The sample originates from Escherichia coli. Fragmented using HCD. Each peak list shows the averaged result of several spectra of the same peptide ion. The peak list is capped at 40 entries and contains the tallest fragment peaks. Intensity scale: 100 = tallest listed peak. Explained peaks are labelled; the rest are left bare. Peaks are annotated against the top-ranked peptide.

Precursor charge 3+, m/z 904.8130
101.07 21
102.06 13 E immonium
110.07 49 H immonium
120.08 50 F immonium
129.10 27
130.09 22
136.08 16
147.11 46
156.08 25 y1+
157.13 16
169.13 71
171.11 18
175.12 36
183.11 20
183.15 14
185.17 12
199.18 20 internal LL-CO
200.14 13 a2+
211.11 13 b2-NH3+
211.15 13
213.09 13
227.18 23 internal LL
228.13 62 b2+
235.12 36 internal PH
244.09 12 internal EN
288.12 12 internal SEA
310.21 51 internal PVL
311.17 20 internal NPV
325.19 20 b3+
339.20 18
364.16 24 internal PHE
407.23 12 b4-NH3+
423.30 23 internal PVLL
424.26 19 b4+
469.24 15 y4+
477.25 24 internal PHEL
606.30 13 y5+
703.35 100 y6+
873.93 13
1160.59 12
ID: LNPVLLLENSEAFIEEVVPHELAH - high
PTMs: none; Elemental formula: C124H194N30O38; Share of listed intensity explained: 62%; Stretches of unproven order: L1-N2, L5-V18, E21-A23